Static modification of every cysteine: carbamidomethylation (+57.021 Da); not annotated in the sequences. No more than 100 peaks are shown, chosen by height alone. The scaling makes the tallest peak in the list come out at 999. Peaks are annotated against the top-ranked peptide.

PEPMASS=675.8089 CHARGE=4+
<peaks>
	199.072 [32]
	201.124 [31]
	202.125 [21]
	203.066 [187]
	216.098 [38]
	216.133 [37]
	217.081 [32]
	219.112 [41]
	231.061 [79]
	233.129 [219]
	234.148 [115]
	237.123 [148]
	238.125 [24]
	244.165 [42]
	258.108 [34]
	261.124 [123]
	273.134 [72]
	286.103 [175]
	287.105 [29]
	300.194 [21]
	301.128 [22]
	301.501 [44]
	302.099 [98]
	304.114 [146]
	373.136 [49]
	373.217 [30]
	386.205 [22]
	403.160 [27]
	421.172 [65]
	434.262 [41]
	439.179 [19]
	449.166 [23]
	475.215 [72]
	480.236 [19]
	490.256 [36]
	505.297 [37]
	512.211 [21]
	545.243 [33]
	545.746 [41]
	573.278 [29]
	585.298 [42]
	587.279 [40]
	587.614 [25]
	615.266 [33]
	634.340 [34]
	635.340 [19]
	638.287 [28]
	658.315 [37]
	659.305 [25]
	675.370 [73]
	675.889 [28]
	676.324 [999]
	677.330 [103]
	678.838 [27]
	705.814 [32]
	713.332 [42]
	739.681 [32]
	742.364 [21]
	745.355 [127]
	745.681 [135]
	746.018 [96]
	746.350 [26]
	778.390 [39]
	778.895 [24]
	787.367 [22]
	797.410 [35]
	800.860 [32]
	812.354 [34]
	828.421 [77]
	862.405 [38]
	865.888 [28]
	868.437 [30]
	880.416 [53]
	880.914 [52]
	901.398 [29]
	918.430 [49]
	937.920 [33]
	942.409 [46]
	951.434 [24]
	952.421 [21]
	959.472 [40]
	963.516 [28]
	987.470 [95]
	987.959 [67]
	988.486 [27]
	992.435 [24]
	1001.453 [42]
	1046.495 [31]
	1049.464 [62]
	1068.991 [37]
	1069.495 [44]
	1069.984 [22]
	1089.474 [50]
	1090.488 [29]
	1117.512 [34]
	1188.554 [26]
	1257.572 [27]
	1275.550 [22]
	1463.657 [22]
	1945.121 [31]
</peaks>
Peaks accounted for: y2+ +SK = 234.148, y4+ +TV = 434.262, y5+ +A = 505.297, y6+ +E = 634.340, y7++ +H = 386.205, y8+ +G = 828.421, y9+ +M = 959.472, y9++ = 480.236, y10+ +S = 1046.495, y11++ +V = 573.278, y16++ = 880.416, y16+++ = 587.279, y17++ +D = 937.920, y18++ +V = 987.470, y19++ +Y = 1068.991, y20++ +P = 1117.512, y20+++ = 745.355, b2+ +SD = 203.066, b3+ +T = 304.114, y2-H2O+ = 216.133, b3-H2O+ = 286.103, b4-H2O+ = 449.166, b19-H2O++ = 1089.474, internal PYVD = 475.215, b3-H2O+ isotope = 287.105, y16+++ isotope = 587.614, y6+ isotope = 635.340, y16++ isotope = 880.914, y19++ isotope = 1069.495
Match: SDTYPYVDVREDDVSMGHEATVSK
Probability correct: 0.99
Molecular formula: C114H174N30O44S | Mass error: +1.6 ppm | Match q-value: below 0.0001 | Protein: Fe-S cluster assembly protein SufB (sufB, A0ABY6I3C7) | Taxon: Streptomyces peucetius | Neutral mass: 2699.206 Da

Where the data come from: Species sampled: Streptomyces peucetius subsp. caesius. Proteins were proteolysed with trypsin. Peptides were fragmented with HCD and the spectra were recorded on Q Exactive HF.